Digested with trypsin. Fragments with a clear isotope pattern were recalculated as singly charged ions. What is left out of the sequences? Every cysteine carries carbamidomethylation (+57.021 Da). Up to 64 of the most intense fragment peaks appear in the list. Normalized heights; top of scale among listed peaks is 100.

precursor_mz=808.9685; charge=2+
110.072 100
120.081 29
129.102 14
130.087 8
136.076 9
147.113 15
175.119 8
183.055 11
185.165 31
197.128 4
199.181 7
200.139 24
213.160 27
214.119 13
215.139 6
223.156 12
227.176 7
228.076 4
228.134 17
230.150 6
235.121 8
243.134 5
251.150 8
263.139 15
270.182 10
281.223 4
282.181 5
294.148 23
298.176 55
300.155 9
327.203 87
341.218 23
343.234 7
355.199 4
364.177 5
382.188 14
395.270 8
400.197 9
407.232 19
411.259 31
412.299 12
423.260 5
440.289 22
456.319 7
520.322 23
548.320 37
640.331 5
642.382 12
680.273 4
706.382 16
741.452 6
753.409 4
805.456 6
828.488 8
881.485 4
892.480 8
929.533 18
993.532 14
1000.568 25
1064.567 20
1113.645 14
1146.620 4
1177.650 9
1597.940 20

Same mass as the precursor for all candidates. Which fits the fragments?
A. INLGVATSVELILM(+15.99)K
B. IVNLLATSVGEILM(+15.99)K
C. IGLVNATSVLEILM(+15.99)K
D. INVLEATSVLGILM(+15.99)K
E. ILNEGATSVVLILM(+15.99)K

Candidate B, IVNLLATSVGEILM(+15.99)K. Matches (b and y ions) = 6 for A, 13 for B, 4 for C, 8 for D and 6 for E.

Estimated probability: 99%
Fragment assignments: y1 (147.113), y2 (294.148), y3 (407.232), y4 (520.322), y6 (706.382), y7 (805.456), y8 (892.480), y9 (993.532), y10 (1064.567), y11 (1177.650), b2 (213.160), b3 (327.203), b4 (440.289), y1-H2O (129.102), y1-NH3 (130.087), y2-CH4SO (230.150), y3-CH4SO (343.234), y4-CH4SO (456.319), y6-CH4SO (642.382), y7-CH4SO (741.452), y8-CH4SO (828.488), y9-CH4SO (929.533), y10-CH4SO (1000.568), y11-CH4SO (1113.645), b4-NH3 (423.260), a2 (185.165), internal GEI (300.155), internal NLL (341.218)